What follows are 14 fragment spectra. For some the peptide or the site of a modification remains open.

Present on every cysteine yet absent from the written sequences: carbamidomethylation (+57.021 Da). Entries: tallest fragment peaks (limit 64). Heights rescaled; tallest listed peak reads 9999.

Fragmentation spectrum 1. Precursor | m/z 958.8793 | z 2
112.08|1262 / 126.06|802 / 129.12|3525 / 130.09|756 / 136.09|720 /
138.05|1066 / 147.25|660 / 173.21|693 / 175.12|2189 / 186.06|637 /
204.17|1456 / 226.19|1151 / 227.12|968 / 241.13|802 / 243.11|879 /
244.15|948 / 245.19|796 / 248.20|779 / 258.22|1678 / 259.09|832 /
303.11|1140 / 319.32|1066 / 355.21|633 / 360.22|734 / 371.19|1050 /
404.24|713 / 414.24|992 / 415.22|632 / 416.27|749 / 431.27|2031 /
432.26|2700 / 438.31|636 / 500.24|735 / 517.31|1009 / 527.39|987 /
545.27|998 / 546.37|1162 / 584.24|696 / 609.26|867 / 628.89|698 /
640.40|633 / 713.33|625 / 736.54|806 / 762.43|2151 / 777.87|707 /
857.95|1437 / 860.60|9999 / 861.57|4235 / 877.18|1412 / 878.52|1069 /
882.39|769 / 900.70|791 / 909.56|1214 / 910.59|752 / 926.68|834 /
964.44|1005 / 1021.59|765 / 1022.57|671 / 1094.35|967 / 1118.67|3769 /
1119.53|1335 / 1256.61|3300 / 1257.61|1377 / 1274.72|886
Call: SSQELSS(ph)PGSDSEDAGGAR
Chance of being right: 0.85
Close rivals: SSQELS(ph)SPGSDSEDAGGAR (0.15)
Too few site-determining ions to place the modification firmly.
Neutral mass: 1915.744 Da
Marked peaks for the first candidate: 147.25 a2+ | 175.12 b2+ or y1+ | 303.11 b3+ or y3+ | 360.22 y4+ | 404.24 a4+ | 414.24 b4-H2O+ or y5-NH3+ | 431.27 y5+ | 432.26 b4+ | 517.31 a5+ | 527.39 b5-H2O+ | 545.27 b5+ | 546.37 y6+ | 762.43 y8+ | 877.18 y9+ | 878.52 b8-H2O+ | 964.44 y10+ | 1021.59 y11+ | 1118.67 y12+ | 1119.53 y12+ 13C | 1274.72 y14-H3PO4+

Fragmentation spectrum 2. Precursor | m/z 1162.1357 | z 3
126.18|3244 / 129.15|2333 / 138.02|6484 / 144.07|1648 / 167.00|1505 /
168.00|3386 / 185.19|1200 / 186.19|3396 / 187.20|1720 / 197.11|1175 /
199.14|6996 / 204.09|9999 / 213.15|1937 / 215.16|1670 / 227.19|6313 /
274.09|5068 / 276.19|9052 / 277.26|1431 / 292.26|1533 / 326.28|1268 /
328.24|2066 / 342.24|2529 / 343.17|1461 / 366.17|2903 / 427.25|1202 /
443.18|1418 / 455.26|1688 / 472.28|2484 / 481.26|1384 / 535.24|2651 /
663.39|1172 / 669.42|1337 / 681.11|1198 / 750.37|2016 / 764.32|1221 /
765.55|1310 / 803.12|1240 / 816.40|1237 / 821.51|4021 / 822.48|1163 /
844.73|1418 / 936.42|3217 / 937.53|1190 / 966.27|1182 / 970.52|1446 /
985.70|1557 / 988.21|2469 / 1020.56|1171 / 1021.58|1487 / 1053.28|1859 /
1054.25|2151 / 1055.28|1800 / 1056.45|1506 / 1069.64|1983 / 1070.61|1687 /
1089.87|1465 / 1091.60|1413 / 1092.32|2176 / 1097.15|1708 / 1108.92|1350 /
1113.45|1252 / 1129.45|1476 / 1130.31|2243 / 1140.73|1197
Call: not identified
Neutral mass: 3483.385 Da

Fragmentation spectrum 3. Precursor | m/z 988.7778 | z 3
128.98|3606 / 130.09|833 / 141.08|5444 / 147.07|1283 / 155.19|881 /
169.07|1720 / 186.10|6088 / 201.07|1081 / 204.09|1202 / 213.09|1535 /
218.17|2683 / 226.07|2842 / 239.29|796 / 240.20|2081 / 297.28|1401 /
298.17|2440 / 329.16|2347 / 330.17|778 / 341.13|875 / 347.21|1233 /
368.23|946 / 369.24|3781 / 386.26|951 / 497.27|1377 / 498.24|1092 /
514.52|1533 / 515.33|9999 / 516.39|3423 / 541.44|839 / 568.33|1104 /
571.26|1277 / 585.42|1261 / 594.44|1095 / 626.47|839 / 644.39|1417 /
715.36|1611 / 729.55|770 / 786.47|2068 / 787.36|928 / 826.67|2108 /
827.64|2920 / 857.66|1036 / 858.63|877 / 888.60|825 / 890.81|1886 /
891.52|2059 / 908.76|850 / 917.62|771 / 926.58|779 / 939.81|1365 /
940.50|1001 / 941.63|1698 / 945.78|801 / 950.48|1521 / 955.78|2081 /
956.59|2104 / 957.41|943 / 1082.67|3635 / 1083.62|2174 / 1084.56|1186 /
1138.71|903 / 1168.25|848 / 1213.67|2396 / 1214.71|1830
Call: no confident match
Neutral mass: 2963.312 Da

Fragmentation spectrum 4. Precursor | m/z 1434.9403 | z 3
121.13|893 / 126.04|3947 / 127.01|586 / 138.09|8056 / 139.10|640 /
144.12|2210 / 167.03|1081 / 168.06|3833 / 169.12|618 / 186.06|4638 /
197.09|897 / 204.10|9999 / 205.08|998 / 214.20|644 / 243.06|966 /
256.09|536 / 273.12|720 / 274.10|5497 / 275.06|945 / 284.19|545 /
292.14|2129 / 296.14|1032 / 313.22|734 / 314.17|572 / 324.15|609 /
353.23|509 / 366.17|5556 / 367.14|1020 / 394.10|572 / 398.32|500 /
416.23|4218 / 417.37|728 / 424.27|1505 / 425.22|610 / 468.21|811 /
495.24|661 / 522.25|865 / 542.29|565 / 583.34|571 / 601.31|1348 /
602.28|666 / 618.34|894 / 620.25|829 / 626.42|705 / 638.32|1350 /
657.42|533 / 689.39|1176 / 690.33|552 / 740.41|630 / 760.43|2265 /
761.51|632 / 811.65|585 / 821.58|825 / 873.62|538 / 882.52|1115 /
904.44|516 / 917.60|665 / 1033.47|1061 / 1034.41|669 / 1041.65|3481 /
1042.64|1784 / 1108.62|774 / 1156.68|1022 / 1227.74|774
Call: unknown
Neutral mass: 4301.799 Da

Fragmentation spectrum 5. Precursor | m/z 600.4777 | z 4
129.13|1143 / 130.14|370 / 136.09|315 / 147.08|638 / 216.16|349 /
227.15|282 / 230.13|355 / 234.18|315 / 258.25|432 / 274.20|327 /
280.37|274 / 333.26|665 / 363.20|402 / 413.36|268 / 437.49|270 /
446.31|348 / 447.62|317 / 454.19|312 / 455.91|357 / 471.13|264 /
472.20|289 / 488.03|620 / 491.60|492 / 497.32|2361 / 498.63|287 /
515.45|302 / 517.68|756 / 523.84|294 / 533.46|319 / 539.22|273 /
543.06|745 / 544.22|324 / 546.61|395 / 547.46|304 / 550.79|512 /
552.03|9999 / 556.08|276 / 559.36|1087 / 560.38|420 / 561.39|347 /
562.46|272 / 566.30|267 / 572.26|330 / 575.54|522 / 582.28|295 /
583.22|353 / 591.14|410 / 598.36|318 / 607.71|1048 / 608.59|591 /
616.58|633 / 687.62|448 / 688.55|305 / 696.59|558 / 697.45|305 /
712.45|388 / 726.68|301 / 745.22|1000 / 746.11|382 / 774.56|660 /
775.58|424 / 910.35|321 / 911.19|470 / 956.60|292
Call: unknown
Neutral mass: 2397.882 Da

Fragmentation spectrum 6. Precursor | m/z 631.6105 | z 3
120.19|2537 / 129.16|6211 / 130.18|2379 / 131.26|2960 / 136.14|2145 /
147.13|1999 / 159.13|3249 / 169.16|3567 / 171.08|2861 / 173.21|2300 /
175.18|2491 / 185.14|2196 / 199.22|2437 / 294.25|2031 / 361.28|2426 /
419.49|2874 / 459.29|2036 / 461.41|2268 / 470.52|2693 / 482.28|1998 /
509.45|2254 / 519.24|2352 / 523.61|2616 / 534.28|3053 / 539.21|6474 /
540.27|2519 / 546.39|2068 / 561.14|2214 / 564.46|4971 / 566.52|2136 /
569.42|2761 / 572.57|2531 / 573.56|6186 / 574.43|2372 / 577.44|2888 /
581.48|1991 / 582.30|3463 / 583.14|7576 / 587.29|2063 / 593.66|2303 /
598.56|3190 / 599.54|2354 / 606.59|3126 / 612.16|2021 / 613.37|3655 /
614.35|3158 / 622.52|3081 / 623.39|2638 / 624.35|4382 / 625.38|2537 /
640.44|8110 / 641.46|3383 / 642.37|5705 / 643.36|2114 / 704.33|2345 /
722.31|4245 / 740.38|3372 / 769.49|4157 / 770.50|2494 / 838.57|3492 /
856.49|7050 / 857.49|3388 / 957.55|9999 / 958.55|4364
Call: SAES(ph)PTSPVTSETGSTFK
Chance of being right: 0.55
Close rivals: SAESPTS(ph)PVTSETGSTFK (0.30); SAESPT(ph)SPVTSETGSTFK (0.10)
Too few site-determining ions to place the modification firmly.
Neutral mass: 1891.810 Da
Marked peaks for the first candidate: 120.19 imm(F) | 129.16 y1-H2O+ | 131.26 a2+ | 147.13 y1+ | 159.13 b2+ | 294.25 y2+ | 470.52 b10-H3PO4++ or y9-H2O++ | 482.28 y4+ | 519.24 b10++ | 534.28 b5-H2O+ | 577.44 y11++ | 640.44 y6+ | 641.46 y6+ 13C | 642.37 b7-H3PO4+ | 643.36 b7-H3PO4+ 13C | 722.31 b7-H2O+ | 740.38 b7+ | 769.49 y7+ | 770.50 y7+ 13C | 856.49 y8+ | 857.49 y8+ 13C | 957.55 y9+ | 958.55 y9+ 13C

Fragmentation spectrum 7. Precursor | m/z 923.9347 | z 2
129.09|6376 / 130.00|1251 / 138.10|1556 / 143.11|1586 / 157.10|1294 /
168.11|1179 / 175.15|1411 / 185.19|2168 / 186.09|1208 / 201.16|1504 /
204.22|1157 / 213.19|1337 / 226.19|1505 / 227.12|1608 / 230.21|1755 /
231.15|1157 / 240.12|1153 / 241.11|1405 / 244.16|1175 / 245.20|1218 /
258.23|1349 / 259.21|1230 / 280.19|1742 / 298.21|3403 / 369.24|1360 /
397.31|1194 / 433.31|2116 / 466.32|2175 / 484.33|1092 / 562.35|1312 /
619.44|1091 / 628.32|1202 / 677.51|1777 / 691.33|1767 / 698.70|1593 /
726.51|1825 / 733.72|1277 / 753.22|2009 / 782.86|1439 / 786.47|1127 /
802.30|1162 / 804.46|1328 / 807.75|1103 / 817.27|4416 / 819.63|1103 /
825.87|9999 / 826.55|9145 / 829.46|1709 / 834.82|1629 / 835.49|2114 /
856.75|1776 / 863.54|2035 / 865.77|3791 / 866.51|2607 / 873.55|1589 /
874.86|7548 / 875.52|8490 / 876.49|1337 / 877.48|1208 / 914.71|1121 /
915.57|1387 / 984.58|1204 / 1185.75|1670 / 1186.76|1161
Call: SPLVS(ph)PSKS(ph)LEEGTKK
Chance of being right: 0.60
Close rivals: SPLVS(ph)PS(ph)KSLEEGTKK (0.25); SPLVSPS(ph)KS(ph)LEEGTKK (0.10)
Too few site-determining ions to place the modification firmly.
Neutral mass: 1845.855 Da
Marked peaks for the first candidate: 129.09 y1-H2O+ | 157.10 a2+ | 185.19 b2+ | 258.23 y2-NH3+ | 280.19 b3-H2O+ | 298.21 b3+ | 369.24 a4+ | 397.31 b4+ | 433.31 y4+ | 466.32 b5-H3PO4+ | 562.35 y5+ | 691.33 y6+ | 786.47 y7-H2O+ | 804.46 y7+ | 873.55 y8-H3PO4+ | 874.86 precursor-H3PO4++ | 1185.75 y11-H3PO4+

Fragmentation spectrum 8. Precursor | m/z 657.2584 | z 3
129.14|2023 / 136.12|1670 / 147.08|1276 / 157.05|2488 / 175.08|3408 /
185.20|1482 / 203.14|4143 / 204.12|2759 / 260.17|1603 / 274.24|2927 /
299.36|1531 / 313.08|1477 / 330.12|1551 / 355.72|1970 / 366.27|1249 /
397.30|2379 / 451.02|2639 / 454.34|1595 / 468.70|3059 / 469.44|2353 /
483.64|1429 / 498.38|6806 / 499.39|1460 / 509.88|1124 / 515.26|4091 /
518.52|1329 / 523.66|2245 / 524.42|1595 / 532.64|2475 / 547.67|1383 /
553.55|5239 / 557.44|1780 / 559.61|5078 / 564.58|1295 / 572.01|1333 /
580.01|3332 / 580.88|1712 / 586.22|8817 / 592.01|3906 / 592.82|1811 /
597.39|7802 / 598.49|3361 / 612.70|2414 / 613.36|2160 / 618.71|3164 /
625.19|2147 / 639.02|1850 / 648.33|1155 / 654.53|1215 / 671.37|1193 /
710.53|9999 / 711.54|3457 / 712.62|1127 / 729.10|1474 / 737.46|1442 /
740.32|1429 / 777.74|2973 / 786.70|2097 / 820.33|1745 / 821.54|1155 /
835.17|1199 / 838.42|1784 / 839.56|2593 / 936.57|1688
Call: SDDS(ph)KSS(ph)S(ph)PELVTHLK
Chance of being right: 0.30
Close rivals: SDDS(ph)KS(ph)SS(ph)PELVTHLK (0.30); SDDSKS(ph)S(ph)S(ph)PELVTHLK (0.20); SDDS(ph)KS(ph)S(ph)SPELVTHLK (0.10)
Too few site-determining ions to place the modification firmly.
Neutral mass: 1968.753 Da
Marked peaks for the first candidate: 129.14 y1-H2O+ | 147.08 y1+ | 175.08 a2+ | 203.14 b2+ | 260.17 y2+ | 299.36 y5++ | 397.30 y3+ | 468.70 b8-H3PO4++ or y8++ | 498.38 y4+ | 499.39 y4+ 13C | 515.26 b5-H3PO4+ | 597.39 y5+ | 598.49 y5+ 13C | 613.36 b5+ | 710.53 y6+ | 711.54 y6+ 13C | 839.56 y7+ | 936.57 y8+

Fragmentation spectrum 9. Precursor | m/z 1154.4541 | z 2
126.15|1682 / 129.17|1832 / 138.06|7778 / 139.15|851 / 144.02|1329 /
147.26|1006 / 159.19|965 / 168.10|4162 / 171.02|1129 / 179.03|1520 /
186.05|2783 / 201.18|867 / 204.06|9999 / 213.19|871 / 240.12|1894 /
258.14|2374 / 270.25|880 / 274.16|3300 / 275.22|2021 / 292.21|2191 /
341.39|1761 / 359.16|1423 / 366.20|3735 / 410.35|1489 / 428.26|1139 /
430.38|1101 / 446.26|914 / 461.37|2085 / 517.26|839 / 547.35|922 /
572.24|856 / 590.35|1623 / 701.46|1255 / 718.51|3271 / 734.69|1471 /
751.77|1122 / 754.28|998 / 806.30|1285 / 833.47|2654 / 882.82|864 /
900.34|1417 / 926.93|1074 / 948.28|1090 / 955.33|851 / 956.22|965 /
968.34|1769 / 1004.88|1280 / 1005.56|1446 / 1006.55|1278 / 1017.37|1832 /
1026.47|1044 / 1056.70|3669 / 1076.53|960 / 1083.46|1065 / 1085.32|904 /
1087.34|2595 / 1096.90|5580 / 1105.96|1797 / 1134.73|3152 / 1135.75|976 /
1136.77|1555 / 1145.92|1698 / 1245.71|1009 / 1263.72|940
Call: TGVTSTS(ph)DSEEEGDDQEGEKK
Chance of being right: 0.60
Close rivals: TGVTSTSDS(ph)EEEGDDQEGEKK (0.30); TGVTST(ph)SDSEEEGDDQEGEKK (0.10)
Too few site-determining ions to place the modification firmly.
Neutral mass: 2306.894 Da
Marked peaks for the first candidate: 129.17 y1-H2O+ | 147.26 y1+ | 159.19 b2+ | 240.12 b3-H2O+ | 258.14 b3+ | 275.22 y2+ | 359.16 b4+ | 428.26 b5-H2O+ | 446.26 b5+ | 461.37 y4+ | 547.35 b6+ | 590.35 y5+ | 718.51 y6+ | 833.47 y7+ | 1005.56 y9+ | 1076.53 b11-H3PO4+ | 1134.73 y10+ | 1135.75 y10+ 13C | 1263.72 y11+

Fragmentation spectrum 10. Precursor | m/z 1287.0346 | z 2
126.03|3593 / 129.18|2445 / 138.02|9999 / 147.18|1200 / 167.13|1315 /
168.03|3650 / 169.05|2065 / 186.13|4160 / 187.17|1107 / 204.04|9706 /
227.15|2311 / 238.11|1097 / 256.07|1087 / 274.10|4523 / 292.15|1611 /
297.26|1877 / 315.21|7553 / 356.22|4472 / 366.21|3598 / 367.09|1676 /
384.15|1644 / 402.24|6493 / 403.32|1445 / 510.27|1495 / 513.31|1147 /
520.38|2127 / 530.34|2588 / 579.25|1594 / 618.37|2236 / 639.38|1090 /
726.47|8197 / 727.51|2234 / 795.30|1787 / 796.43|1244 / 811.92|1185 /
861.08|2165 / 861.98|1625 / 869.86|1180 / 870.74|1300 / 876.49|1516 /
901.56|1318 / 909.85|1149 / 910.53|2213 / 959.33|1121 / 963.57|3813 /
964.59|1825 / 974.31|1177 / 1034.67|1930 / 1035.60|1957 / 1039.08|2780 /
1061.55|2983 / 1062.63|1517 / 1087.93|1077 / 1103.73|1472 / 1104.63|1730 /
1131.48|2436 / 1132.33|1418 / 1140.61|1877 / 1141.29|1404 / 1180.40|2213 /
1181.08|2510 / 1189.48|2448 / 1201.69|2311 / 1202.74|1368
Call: ETAPEEPGS(ph)PAKS(ph)APAS(ph)PVQSPAK
Chance of being right: 0.90
Close rivals: ET(ph)APEEPGSPAKS(ph)APAS(ph)PVQSPAK (0.05)
Too few site-determining ions to place the modification firmly.
Neutral mass: 2572.055 Da
Marked peaks for the first candidate: 129.18 y1-H2O+ | 147.18 y1+ | 274.10 a3+ | 297.26 y3-H2O+ | 315.21 y3+ | 402.24 y4+ | 403.32 y4+ 13C | 510.27 b5-H2O+ | 513.31 y5-NH3+ | 530.34 y5+ | 639.38 b6-H2O+ | 726.47 y7+ | 727.51 y7+ 13C | 910.53 y17++ | 963.57 y10-H3PO4+ | 1034.67 y11-H3PO4+ | 1039.08 y20-H3PO4++ | 1061.55 y10+ | 1062.63 y10+ 13C | 1201.69 y12-H3PO4+ | 1202.74 y12-H3PO4+ 13C

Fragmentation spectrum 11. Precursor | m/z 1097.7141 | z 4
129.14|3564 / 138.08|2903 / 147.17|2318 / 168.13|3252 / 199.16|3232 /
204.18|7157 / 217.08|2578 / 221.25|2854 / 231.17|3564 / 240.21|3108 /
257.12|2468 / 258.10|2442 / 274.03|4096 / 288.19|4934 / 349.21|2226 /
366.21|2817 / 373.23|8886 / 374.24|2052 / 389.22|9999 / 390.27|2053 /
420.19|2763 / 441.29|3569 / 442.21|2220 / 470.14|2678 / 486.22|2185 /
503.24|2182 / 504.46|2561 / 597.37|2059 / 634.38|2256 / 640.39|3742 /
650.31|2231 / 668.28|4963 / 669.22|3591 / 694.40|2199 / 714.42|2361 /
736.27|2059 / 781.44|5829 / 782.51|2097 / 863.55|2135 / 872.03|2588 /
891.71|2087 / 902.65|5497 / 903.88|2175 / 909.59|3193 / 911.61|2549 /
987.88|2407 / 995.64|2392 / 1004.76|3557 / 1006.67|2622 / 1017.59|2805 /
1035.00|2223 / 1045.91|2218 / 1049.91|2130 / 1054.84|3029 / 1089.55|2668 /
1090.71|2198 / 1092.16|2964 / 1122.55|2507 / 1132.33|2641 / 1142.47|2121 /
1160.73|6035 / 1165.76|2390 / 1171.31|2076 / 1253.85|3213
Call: unidentified
Neutral mass: 4386.827 Da

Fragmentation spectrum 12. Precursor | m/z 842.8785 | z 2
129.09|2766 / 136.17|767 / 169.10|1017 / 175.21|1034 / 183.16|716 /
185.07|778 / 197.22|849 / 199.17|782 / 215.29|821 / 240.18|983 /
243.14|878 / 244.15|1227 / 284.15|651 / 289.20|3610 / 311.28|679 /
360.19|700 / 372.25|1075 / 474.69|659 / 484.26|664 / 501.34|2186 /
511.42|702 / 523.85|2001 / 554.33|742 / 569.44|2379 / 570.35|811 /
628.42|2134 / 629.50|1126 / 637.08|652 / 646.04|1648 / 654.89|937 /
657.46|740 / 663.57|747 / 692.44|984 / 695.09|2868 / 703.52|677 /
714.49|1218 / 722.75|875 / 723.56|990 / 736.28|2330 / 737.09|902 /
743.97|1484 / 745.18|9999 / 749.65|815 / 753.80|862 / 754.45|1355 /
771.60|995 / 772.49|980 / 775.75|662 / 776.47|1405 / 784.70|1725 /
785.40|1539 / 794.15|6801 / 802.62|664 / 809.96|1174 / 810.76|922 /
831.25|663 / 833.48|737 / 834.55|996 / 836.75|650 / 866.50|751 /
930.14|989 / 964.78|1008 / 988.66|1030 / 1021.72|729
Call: none found
Neutral mass: 1683.742 Da

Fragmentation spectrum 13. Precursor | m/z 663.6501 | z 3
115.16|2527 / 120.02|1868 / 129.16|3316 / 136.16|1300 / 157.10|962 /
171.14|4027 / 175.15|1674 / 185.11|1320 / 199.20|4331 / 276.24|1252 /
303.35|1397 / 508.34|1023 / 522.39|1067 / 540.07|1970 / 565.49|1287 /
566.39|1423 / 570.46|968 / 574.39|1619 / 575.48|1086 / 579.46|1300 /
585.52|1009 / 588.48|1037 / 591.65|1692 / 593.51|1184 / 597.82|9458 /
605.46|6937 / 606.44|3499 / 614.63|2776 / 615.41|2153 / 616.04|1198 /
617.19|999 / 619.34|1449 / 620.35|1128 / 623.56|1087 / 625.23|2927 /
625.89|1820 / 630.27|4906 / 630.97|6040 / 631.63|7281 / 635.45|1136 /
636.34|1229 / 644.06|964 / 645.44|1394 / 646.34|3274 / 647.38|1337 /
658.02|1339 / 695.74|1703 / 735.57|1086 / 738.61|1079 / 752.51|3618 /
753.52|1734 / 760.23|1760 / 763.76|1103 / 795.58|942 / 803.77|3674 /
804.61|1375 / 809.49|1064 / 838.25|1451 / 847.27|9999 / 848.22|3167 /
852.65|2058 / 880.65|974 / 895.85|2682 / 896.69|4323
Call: TPSSEEIS(ph)PTKFPGLYR
Chance of being right: 0.90
Close rivals: TPSSEEISPT(ph)KFPGLYR (0.10)
Too few site-determining ions to place the modification firmly.
Neutral mass: 1987.928 Da
Marked peaks for the first candidate: 120.02 imm(F) | 136.16 imm(Y) | 171.14 a2+ | 175.15 y1+ | 199.20 b2+ | 303.35 y5++ | 508.34 y4+ | 540.07 y9++ | 570.46 b11-H3PO4++ | 574.39 y10-H3PO4++ | 597.82 y15+++ | 605.46 y5+ | 606.44 y5+ 13C | 619.34 b11++ | 623.56 y10++ | 630.27 y16+++ | 644.06 b12-H3PO4++ | 658.02 precursor-H2O+++ | 752.51 y6+ | 753.52 y6+ 13C | 803.77 y14-H3PO4++ | 847.27 y15-H3PO4++ | 852.65 y14++ | 880.65 y7+

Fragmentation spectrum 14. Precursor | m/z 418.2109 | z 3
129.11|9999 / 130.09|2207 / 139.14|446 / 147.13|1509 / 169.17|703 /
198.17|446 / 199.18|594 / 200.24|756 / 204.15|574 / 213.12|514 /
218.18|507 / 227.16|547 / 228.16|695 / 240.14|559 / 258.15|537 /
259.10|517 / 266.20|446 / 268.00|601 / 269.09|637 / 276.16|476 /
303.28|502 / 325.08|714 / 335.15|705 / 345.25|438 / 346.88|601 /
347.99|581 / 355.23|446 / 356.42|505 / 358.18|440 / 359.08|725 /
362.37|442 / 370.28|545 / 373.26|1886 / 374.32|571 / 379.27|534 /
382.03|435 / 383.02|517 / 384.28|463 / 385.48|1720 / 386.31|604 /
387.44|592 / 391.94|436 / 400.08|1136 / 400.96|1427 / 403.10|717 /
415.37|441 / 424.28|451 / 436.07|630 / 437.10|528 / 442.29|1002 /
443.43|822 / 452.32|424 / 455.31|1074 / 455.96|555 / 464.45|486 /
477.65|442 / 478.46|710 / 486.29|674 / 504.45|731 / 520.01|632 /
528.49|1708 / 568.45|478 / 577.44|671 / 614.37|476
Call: no confident match
Neutral mass: 1251.611 Da

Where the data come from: Organism: Homo sapiens. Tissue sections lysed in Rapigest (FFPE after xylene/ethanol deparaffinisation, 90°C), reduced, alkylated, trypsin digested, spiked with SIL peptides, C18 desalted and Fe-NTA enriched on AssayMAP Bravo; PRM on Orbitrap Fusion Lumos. MS used: Orbitrap Fusion Lumos. Low-resolution MS/MS; allow 0.5 m/z on fragment masses.